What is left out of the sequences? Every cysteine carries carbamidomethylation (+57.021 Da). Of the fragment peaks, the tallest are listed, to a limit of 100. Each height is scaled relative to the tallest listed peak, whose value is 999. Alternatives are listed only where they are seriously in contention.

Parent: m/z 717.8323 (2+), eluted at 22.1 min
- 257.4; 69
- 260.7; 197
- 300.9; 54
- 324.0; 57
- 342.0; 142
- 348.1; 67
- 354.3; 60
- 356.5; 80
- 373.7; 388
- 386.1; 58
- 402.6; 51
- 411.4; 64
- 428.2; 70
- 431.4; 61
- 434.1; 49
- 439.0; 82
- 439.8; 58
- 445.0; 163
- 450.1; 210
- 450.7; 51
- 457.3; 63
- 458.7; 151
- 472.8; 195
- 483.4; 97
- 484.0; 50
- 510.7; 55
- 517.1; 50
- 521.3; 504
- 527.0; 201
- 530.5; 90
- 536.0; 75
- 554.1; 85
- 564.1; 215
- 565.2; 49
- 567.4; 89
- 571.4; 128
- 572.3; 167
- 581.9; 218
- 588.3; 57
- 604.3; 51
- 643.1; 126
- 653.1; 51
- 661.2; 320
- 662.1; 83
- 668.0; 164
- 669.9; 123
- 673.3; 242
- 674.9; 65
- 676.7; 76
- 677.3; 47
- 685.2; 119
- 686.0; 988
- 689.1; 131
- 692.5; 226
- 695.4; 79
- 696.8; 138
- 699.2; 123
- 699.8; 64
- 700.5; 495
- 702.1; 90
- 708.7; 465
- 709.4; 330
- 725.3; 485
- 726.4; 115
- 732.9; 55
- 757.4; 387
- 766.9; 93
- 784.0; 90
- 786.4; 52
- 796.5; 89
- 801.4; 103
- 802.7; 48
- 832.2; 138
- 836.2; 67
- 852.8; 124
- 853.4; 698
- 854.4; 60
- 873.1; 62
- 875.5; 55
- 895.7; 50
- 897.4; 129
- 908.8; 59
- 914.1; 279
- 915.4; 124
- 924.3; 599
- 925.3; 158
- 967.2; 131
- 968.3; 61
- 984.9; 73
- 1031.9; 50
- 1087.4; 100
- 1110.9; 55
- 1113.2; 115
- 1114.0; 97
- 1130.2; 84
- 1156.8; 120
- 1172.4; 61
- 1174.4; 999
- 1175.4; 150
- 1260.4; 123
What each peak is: b3+ 348.1; y3+ 450.1; y4+ 521.3; a5+ 554.1; b5-H2O+ 564.1; b5-H2O+ 13C 565.2; b5+ 581.9; y11++ 661.2; y5+ 668.0; precursor-H2O++ 708.7; y6+ 725.3; y6+ 13C 726.4; y7-NH3+ 836.2; y7+ 853.4; y7+ 13C 854.4; b8+ 914.1; y8+ 924.3; y8+ 13C 925.3; b9-H2O+ 967.2; y9+ 1087.4; b10+ 1113.2; y10+ 1174.4; y10+ 13C 1175.4; b11+ 1260.4
Suggested sequence: IM[Oxidation]SYAQGFAQM[Oxidation]R [firm, 99%]
PTMs: oxidation on M2 and oxidation on M11 | Chemical formula: C61H95N17O19S2 | Monoisotopic mass: 1433.6432 Da | Mass error: +4.8 ppm | Matched intensity: 41% | Bonds covered: 11 of 11 | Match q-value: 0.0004 | Source protein: 6-phosphogluconate dehydrogenase, decarboxylating (C8U37_10721, A0A2T5ILF1) | Residues: 333-344 | Protein's organism: Trichococcus patagoniensis | Precursor neutral mass: 1433.650 Da | Stretches of unproven order: none

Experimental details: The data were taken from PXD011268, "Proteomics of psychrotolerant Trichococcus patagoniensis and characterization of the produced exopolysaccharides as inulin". The sample derives from Trichococcus patagoniensis. The sample: strain: DSM 18806T; material: cells; treatment: growth at 0 °C; extract: French press lysate, in-gel tryptic digest; fraction: gel slice b. Digestion of the proteins employed trypsin. Fragmentation: CID; instrument: LTQ Orbitrap. MS2 resolution: low (0.5 m/z tolerance).